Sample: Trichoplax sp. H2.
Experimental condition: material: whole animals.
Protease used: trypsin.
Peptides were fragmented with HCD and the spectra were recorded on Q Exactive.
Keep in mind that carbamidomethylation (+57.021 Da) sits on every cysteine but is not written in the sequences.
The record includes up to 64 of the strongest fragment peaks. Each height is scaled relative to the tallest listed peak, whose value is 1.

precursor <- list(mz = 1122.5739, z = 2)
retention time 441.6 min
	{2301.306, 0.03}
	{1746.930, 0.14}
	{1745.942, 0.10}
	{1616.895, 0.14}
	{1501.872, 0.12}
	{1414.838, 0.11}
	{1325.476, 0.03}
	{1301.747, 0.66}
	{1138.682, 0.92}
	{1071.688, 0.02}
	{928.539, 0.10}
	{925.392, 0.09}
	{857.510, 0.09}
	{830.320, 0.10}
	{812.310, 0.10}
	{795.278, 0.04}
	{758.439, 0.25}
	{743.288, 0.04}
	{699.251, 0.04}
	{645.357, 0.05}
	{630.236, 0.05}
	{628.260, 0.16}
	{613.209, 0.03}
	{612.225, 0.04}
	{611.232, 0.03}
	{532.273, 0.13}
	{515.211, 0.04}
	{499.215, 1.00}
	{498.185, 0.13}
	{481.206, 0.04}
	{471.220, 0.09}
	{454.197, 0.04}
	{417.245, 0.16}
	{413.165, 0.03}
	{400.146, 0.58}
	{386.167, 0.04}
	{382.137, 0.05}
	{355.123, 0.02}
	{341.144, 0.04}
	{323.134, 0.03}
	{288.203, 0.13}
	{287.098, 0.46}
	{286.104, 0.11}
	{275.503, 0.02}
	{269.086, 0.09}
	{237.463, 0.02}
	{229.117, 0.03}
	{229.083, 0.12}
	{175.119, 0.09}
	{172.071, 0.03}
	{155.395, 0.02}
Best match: [+42.0106]-ADGNVEDSIYPIAVLIDELR, 99%
Modifications: acetylation on the N-terminus; Chemical formula: C99H158N24O35; Calculated mass: 2243.1321 Da; Bond coverage: 17 of 19; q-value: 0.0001; From protein: Phosphatase PP2A regulatory subunit A/Splicing factor 3B subunit 1-like HEAT repeat domain-containing protein (TRIADDRAFT_35913, B3RW79); Position in protein: 2-21; Order not fixed by the main ion series: A1-D2, P11-I12
Marked peaks: internal GN = 172.071; y1 = 175.119; b2 = 229.083; internal VE = 229.117; b3 = 286.104; internal DGN = 287.098; y2 = 288.203; b4-H2O = 382.137; internal DGNV = 386.167; b4 = 400.146; y3 = 417.245; a5 = 471.220; b5-H2O = 481.206; b5 = 499.215; y4 = 532.273; b6-NH3 = 611.232; b6 = 628.260; y5 = 645.357; b7 = 743.288; y6 = 758.439; b8-H2O = 812.310; b8 = 830.320; y7 = 857.510; b9-H2O = 925.392; y8 = 928.539; y10 = 1138.682; y11 = 1301.747; y12 = 1414.838; y13 = 1501.872; y14 = 1616.895; y15 = 1745.942; y15 isotope = 1746.930